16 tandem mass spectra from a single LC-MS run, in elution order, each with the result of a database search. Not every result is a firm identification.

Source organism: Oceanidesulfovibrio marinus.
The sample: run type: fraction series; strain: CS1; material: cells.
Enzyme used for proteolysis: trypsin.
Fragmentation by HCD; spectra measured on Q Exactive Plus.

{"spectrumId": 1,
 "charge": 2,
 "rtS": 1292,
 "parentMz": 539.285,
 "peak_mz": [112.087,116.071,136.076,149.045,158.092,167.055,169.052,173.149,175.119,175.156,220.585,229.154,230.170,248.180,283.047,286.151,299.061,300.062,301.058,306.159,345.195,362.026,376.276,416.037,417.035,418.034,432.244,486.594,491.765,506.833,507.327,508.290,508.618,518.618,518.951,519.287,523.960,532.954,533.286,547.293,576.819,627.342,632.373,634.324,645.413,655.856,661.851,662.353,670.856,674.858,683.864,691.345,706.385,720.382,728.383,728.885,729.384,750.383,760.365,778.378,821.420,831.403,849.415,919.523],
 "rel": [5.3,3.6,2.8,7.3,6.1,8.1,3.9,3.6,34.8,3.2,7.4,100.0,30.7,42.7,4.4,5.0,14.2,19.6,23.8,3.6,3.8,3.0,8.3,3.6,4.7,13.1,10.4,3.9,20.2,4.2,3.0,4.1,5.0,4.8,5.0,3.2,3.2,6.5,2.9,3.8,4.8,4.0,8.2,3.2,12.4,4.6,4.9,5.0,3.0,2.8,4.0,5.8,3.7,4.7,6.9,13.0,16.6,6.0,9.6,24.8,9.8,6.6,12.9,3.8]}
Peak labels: 229.154 -> y2+ +PL, 345.195 -> b1+ +(+229.16)-D, 547.293 -> b3+ +TT, 634.324 -> b4+ +S, 691.345 -> b5+ +G, 778.378 -> b6+ +S, 849.415 -> b7+ +A, 760.365 -> b6-H2O+, 831.403 -> b7-H2O+, 750.383 -> a6+, 821.420 -> a7+, 230.170 -> whole tag
Top candidate: (+229.16)-DTTSGSAPL (high)

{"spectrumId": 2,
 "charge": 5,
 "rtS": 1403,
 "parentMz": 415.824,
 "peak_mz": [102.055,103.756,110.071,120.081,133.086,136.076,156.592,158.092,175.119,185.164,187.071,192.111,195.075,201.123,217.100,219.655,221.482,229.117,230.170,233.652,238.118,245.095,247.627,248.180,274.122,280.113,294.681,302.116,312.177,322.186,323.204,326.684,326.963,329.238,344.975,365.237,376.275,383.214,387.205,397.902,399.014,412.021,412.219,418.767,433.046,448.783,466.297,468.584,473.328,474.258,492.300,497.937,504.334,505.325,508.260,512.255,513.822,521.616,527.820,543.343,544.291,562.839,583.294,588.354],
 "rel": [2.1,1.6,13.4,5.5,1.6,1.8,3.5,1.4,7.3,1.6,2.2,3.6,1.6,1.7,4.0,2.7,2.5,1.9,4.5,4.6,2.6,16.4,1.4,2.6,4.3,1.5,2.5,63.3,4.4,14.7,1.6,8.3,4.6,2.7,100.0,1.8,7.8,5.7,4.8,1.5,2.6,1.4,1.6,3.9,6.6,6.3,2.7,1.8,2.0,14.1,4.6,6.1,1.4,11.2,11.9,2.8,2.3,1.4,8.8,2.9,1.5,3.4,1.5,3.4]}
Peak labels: nothing assigned
Top candidate: unidentified

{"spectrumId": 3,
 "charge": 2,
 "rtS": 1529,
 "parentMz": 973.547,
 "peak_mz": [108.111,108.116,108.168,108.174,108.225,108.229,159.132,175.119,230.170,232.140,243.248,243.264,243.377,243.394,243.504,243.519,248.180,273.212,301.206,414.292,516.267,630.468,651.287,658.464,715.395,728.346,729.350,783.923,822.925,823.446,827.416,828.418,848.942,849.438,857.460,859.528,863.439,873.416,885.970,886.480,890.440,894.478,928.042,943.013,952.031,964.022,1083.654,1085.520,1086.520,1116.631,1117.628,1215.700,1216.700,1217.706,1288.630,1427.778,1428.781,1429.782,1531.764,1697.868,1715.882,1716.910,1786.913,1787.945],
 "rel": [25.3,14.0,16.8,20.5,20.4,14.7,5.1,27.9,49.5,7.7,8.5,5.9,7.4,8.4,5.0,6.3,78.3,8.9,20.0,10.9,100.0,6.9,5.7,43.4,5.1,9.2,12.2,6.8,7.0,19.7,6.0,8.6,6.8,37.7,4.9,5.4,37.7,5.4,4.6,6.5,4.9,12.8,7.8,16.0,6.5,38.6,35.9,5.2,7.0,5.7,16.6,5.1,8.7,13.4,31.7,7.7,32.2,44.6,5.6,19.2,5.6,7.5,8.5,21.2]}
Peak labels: 175.119 -> y1+ +R, 651.287 -> y6+, 863.439 -> y8+ +VL, 1288.630 -> y12+, 823.446 -> y13++ +K(+229.16), 301.206 -> b1+ +(+229.16)-A, 658.464 -> b2+ +K(+229.16), 1083.654 -> b6+, 273.212 -> a1+, 630.468 -> a2+, 230.170 -> whole tag
Top candidate: (+229.16)-AK(+229.16)PVNDVLGTSC(+57.02)AR (medium)

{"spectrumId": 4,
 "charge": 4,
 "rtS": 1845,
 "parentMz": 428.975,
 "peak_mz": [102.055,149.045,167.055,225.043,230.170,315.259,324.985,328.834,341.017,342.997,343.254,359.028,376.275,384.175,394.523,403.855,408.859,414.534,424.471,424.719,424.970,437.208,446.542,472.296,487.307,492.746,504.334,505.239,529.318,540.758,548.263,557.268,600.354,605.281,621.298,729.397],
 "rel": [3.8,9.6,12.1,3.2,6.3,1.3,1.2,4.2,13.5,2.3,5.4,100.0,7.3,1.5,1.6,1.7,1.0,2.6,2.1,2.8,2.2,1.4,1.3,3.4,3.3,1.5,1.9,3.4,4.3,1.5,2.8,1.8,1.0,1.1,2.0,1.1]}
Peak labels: 376.275 -> y1+ +K(+229.16), 504.334 -> y2+ +Q, 492.746 -> y6++, 557.268 -> y7++ +E, 621.298 -> y9++ +GA, 343.254 -> b1+ +(+229.16)-L, 472.296 -> b2+ +E, 529.318 -> b3+ +G, 600.354 -> b4+ +A, 729.397 -> b5+ +E, 487.307 -> y2-NH3+, 548.263 -> y7-H2O++, 315.259 -> a1+, 424.471 -> precursor-H2O++++, 424.719 -> precursor-NH3++++, 102.055 -> imm E, 230.170 -> whole tag, 424.970 -> precursor-NH3++++ isotope
Top candidate: (+229.16)-LEGAELEAEQK(+229.16) and a calcium ion in place of two protons (+37.947 Da), position not fixed by the fragments (fairly high)

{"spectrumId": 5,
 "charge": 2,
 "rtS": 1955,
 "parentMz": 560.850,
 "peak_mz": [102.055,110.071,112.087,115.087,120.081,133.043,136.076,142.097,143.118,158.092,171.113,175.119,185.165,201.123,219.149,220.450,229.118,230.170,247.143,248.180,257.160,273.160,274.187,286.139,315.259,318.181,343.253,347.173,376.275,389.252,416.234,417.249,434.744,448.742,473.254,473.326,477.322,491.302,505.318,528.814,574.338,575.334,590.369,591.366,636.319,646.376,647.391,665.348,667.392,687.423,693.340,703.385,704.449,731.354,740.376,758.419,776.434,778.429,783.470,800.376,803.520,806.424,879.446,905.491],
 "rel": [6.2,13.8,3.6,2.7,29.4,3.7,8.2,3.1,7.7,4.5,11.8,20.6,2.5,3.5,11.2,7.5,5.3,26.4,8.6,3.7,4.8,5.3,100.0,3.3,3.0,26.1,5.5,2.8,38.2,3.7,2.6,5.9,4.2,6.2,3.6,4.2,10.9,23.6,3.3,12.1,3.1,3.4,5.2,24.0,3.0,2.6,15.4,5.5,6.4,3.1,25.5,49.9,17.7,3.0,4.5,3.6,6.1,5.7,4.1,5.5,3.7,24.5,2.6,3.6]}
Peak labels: 376.275 -> y1+ +K(+229.16), 477.322 -> y2+ +T, 591.366 -> y3+ +N, 704.449 -> y4+ +I, 803.520 -> y5+ +V, 171.113 -> b2+ +AV, 318.181 -> b3+ +F, 417.249 -> b4+ +V, 574.338 -> y3-NH3+, 687.423 -> y4-NH3+, 143.118 -> a2+, 389.252 -> a4+, 120.081 -> imm F, 230.170 -> whole tag
Top candidate: AVFVINTK(+229.16) (high)

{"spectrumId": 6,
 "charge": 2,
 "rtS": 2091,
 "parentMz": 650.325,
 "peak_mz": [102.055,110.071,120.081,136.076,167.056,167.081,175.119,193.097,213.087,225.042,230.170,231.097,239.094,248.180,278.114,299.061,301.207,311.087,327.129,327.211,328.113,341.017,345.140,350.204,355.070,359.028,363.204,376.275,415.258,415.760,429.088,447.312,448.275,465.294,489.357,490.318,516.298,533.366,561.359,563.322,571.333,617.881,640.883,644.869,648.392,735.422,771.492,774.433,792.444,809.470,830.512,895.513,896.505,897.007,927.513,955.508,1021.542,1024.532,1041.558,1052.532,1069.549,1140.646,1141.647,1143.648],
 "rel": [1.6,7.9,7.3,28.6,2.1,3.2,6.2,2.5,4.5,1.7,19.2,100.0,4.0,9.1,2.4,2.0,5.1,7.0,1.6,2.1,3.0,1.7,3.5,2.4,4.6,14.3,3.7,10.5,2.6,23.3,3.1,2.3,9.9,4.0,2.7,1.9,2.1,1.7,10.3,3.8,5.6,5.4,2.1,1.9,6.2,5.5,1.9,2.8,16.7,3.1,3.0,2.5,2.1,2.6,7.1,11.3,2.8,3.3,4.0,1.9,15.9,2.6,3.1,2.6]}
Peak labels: 231.097 -> y2+ +PD, 345.140 -> y3+ +N, 301.207 -> b1+ +(+229.16)-A, 448.275 -> b2+ +F, 561.359 -> b3+ +I, 648.392 -> b4+ +S, 735.422 -> b5+ +S, 792.444 -> b6+ +G, 955.508 -> b7+ +Y, 1069.549 -> b8+ +N, 213.087 -> y2-H2O+, 327.129 -> y3-H2O+, 328.113 -> y3-NH3+, 774.433 -> b6-H2O+, 1052.532 -> b8-NH3+, 533.366 -> a3+, 927.513 -> a7+, 1041.558 -> a8+, 278.114 -> internal-YN, 120.081 -> imm F, 136.076 -> imm Y, 230.170 -> whole tag
Top candidate: (+229.16)-AFISSGYNPD (high)

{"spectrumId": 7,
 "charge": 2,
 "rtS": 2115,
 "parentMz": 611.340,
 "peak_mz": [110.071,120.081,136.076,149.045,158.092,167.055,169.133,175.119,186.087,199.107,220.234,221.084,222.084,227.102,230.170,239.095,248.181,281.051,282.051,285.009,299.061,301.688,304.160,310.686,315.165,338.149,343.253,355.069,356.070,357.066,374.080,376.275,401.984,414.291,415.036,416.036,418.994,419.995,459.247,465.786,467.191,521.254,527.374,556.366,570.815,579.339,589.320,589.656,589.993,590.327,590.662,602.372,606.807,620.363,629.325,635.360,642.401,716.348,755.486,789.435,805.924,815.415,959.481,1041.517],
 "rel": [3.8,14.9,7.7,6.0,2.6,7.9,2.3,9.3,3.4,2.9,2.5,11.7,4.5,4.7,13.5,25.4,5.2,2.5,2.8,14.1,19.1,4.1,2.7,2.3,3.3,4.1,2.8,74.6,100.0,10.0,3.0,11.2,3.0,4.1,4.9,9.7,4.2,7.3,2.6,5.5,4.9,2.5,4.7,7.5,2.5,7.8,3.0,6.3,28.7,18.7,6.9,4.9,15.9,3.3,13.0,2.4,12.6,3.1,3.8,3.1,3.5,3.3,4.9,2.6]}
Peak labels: 175.119 -> y1+ +R, 338.149 -> y2+ +M(+31.99), 467.191 -> y3+ +E, 343.253 -> b1+ +(+229.16)-L, 527.374 -> b3+ +IA, 755.486 -> b5+ +ID, 158.092 -> y1-NH3+, 230.170 -> whole tag
Top candidate: (+229.16)-LIAIDEM(+31.99)R (low)

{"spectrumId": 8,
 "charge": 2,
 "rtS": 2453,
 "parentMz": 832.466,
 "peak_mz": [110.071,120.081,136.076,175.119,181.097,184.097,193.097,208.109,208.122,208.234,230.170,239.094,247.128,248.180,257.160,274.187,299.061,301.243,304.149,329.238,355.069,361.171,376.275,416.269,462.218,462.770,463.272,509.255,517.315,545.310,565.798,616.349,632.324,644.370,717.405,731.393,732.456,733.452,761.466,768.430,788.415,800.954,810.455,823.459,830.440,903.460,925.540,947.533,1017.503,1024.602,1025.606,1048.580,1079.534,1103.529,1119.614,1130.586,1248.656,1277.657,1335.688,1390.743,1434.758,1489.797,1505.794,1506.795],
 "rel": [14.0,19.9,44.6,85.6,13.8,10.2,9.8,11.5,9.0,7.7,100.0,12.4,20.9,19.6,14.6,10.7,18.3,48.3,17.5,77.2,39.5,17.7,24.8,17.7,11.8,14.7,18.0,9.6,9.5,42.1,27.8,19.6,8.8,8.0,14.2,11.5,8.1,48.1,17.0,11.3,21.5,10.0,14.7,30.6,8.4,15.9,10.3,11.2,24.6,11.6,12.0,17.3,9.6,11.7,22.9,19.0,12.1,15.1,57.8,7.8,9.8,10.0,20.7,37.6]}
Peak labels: 175.119 -> y1+ +R, 274.187 -> y2+ +V, 761.466 -> y6+, 947.533 -> y8+ +GE, 1048.580 -> y9+ +T, 1119.614 -> y10+ +A, 1248.656 -> y11+ +E, 1335.688 -> y12+ +S, 329.238 -> b1+ +(+229.16)-V, 416.269 -> b2+ +S, 545.310 -> b3+ +E, 616.349 -> b4+ +A, 903.460 -> b7+ +TGE, 1017.503 -> b8+ +N, 1130.586 -> b9+ +I, 1277.657 -> b10+ +F, 1390.743 -> b11+ +I, 1489.797 -> b12+ +V, 257.160 -> y2-NH3+, 301.243 -> a1+, 517.315 -> a3+, 823.459 -> precursor-H2O++, 120.081 -> imm F, 230.170 -> whole tag
Top candidate: (+229.16)-VSEATGENIFIVR (high)

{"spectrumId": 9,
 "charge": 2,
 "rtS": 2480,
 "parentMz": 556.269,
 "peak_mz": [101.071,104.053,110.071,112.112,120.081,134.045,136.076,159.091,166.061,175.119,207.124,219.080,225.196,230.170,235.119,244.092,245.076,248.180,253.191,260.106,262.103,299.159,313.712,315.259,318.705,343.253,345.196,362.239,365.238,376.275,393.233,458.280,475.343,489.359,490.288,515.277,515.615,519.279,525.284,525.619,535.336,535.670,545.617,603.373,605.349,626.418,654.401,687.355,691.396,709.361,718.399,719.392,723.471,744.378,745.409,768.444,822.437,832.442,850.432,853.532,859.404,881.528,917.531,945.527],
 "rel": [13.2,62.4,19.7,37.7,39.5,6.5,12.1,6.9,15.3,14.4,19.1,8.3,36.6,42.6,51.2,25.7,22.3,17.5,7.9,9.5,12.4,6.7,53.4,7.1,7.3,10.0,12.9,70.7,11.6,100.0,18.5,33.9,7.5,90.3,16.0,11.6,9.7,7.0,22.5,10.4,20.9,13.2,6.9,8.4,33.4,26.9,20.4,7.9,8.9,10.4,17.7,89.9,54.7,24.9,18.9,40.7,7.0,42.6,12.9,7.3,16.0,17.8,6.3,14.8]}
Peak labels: 134.045 -> y1+ +D, 262.103 -> y2+ +Q, 345.196 -> b1+ +(+229.16)-D, 458.280 -> b2+ +L, 605.349 -> b3+ +F, 719.392 -> b4+ +N, 850.432 -> b5+ +M, 244.092 -> y2-H2O+, 245.076 -> y2-NH3+, 691.396 -> a4+, 822.437 -> a5+, 101.071 -> imm Q, 104.053 -> imm M, 120.081 -> imm F, 230.170 -> whole tag
Top candidate: (+229.16)-DLFNMQD (high)

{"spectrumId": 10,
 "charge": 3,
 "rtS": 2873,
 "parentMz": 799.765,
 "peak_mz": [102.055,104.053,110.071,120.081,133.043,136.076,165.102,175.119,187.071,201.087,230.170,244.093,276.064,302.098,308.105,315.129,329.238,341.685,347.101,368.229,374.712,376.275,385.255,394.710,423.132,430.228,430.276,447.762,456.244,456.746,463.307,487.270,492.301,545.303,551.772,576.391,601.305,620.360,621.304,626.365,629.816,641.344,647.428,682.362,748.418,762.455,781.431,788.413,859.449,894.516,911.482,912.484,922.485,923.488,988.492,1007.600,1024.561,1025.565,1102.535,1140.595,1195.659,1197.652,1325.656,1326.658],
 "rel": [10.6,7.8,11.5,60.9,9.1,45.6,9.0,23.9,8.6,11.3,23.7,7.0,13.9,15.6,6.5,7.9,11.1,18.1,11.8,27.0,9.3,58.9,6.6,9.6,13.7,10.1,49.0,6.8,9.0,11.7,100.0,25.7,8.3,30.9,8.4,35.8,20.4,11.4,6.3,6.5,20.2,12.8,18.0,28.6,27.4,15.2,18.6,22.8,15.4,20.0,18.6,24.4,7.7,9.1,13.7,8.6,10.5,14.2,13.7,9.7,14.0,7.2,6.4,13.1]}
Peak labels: 175.119 -> y1+ +R, 430.276 -> y4+ +GVV, 545.303 -> y5+ +N(+0.98), 682.362 -> y6+ +H, 341.685 -> y6++, 781.431 -> y7+ +V, 894.516 -> y8+ +L, 447.762 -> y8++, 1007.600 -> y9+ +I, 1195.659 -> y11+ +GM, 487.270 -> b2+ +(+229.16)-QE, 641.344 -> b4+ +PG, 788.413 -> b5+ +F, 859.449 -> b6+ +A, 988.492 -> b7+ +E, 1102.535 -> b8+ +N, 315.129 -> internal-AEN, 102.055 -> imm E, 104.053 -> imm M, 110.071 -> imm H, 120.081 -> imm F, 230.170 -> whole tag
Top candidate: (+229.16)-QEPGFAENVGMILVHN(+0.98)GVVR via the M+1 peak (fairly high)

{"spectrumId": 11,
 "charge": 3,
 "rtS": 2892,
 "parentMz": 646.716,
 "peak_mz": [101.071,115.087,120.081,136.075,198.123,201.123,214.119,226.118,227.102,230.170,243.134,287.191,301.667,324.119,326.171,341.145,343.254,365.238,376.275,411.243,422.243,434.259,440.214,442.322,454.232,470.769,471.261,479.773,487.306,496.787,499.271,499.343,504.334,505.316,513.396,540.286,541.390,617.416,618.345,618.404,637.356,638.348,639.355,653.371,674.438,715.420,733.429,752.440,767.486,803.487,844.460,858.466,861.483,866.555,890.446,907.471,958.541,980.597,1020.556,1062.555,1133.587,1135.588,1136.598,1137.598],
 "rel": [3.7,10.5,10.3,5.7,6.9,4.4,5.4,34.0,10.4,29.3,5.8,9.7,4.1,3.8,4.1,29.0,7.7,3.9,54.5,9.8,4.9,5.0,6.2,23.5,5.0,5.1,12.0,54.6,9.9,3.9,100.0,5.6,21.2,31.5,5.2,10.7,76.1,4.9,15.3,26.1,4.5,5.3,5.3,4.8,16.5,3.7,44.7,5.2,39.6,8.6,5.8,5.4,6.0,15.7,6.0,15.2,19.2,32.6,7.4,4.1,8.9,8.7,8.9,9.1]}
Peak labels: 376.275 -> y1+ +K(+229.16), 505.316 -> y2+ +E, 618.404 -> y3+ +L, 733.429 -> y4+ +D, 861.483 -> y5+ +Q, 958.541 -> y6+ +P, 479.773 -> y6++, 343.254 -> b1+ +(+229.16)-L, 442.322 -> b2+ +V, 541.390 -> b3+ +V, 767.486 -> b5+ +PE, 866.555 -> b6+ +V, 980.597 -> b7+ +N, 487.306 -> y2-H2O+, 715.420 -> y4-H2O+, 844.460 -> y5-NH3+, 422.243 -> y5-H2O++, 470.769 -> y6-H2O++, 471.261 -> y6-NH3++, 513.396 -> a3+, 198.123 -> internal-PQ-CO, 214.119 -> internal-VN, 226.118 -> internal-PQ, 227.102 -> internal-PE, 243.134 -> internal-LE, 326.171 -> internal-VPE, 341.145 -> internal-PQD, 440.214 -> internal-PEVN, 454.232 -> internal-PQDL, 101.071 -> imm Q, 230.170 -> whole tag
Top candidate: (+229.16)-LVVPEVNPQDLEK(+229.16) (high)

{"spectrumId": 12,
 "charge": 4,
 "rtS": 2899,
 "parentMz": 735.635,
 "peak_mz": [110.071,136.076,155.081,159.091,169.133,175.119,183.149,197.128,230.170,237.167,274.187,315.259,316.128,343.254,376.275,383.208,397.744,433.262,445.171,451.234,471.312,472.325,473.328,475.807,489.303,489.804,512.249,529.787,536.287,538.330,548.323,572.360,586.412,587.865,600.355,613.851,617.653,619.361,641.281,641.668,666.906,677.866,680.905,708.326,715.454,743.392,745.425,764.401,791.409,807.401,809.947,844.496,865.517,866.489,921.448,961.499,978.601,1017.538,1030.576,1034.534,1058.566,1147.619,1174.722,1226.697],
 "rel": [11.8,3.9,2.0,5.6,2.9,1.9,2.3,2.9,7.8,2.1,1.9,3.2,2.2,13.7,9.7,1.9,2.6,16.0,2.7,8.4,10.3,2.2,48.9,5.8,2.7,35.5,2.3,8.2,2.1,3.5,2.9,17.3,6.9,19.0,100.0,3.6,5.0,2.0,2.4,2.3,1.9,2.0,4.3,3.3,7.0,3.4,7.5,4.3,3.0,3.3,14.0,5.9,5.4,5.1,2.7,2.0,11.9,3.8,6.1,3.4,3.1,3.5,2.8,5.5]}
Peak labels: 175.119 -> y1+ +R, 274.187 -> y2+ +V, 807.401 -> y7+, 1017.538 -> y9+ +PI, 764.401 -> b4+, 451.234 -> b5++ +H, 536.287 -> b7++ +LG, 743.392 -> b11++, 617.653 -> b14+++ +HLD, 961.499 -> b15++ +A, 110.071 -> imm H, 136.076 -> imm Y, 230.170 -> whole tag
Top candidate: (+229.16)-EYLEHLGLTEAHLDAPIVSSMEVR via the M+1 peak (fairly high)

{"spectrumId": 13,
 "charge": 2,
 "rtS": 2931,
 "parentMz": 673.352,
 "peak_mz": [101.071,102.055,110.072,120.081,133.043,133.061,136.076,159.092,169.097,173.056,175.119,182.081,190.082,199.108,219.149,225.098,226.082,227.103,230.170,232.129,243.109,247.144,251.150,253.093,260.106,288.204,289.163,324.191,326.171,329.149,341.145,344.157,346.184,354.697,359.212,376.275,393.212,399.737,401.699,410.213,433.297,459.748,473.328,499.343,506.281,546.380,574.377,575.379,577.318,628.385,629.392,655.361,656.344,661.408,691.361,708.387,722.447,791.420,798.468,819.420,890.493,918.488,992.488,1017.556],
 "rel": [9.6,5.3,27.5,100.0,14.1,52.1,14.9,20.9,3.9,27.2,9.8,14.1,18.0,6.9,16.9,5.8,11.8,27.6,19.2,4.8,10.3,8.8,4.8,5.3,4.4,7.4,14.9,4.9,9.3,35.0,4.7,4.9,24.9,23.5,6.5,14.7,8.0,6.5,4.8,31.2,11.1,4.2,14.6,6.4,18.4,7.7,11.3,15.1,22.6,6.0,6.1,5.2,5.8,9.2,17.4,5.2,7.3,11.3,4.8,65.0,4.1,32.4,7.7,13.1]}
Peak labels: 182.081 -> y1+ +Y, 329.149 -> y2+ +F, 359.212 -> b1+ +(+229.16)-E, 506.281 -> b2+ +F, 577.318 -> b3+ +A, 691.361 -> b4+ +N, 819.420 -> b5+ +Q, 918.488 -> b6+ +V, 1017.556 -> b7+ +V, 791.420 -> a5+, 890.493 -> a6+, 101.071 -> imm Q, 102.055 -> imm E, 120.081 -> imm F, 136.076 -> imm Y, 230.170 -> whole tag
Top candidate: (+229.16)-EFANQVVFY (high)

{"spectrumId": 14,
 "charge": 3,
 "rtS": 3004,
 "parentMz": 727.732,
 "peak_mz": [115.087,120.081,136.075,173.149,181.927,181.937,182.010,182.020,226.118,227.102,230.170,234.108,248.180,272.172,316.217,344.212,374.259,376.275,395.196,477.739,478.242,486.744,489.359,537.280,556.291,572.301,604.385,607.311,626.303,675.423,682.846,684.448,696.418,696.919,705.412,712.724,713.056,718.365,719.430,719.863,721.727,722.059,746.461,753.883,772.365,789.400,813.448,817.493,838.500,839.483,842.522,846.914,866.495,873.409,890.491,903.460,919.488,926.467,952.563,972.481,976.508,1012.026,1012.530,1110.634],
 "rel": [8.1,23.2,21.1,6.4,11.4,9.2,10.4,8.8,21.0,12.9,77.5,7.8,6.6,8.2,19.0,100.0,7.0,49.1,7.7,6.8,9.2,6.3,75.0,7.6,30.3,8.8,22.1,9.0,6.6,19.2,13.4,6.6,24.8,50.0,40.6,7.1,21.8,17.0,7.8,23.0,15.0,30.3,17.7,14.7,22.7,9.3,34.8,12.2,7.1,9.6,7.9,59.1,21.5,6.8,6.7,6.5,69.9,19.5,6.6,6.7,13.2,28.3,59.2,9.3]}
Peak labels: nothing assigned
Top candidate: not identified

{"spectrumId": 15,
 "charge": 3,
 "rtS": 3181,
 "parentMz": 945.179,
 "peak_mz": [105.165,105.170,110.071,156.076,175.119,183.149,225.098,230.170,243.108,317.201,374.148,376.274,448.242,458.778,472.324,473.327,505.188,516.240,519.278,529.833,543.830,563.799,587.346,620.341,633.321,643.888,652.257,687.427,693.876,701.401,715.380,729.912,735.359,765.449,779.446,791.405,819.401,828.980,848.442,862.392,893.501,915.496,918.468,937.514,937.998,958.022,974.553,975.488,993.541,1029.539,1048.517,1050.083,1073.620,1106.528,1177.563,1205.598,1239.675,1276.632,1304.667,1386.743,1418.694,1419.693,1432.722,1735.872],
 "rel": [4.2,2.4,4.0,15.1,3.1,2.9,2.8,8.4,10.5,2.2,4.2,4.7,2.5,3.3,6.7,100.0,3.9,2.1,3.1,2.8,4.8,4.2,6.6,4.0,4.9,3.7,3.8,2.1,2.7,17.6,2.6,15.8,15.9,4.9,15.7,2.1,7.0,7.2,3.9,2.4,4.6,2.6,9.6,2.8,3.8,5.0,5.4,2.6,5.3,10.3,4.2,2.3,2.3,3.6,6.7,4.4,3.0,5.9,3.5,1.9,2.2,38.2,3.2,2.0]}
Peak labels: 175.119 -> y1+ +R, 735.359 -> y6+, 848.442 -> y7+ +L, 1048.517 -> y9+ +EA, 1177.563 -> y10+ +E, 1276.632 -> y11+ +V, 1432.722 -> y13+ +GV, 458.778 -> b4++, 543.830 -> b6++ +GI, 587.346 -> b7++ +S, 643.888 -> b8++ +L, 701.401 -> b9++ +N(+0.98), 729.912 -> b10++ +G, 779.446 -> b11++ +V, 828.980 -> b12++ +V, 893.501 -> b13++ +E, 958.022 -> b14++ +E, 993.541 -> b15++ +A, 1050.083 -> b16++ +L, 230.170 -> whole tag
Top candidate: (+229.16)-AK(+229.16)EEGISLN(+0.98)GVVEEALPNAMFR (high)

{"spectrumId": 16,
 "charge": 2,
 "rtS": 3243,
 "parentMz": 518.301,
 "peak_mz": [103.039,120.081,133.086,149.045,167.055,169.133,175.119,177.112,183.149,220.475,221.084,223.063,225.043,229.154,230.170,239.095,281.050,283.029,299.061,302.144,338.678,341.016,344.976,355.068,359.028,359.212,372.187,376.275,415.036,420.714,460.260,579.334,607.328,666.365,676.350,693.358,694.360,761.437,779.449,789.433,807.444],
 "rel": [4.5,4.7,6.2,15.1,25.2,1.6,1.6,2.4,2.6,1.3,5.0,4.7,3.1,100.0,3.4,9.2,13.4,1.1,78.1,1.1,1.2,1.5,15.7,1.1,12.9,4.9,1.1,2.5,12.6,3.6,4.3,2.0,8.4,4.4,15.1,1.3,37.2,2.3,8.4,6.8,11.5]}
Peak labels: 229.154 -> y2+ +PL, 359.212 -> b1+ +(+229.16)-E, 460.260 -> b2+ +T, 607.328 -> b3+ +F, 694.360 -> b4+ +S, 807.444 -> b5+ +L, 676.350 -> b4-H2O+, 789.433 -> b5-H2O+, 579.334 -> a3+, 666.365 -> a4+, 779.449 -> a5+, 120.081 -> imm F, 230.170 -> whole tag
Top candidate: (+229.16)-ETFSLPL (fairly high)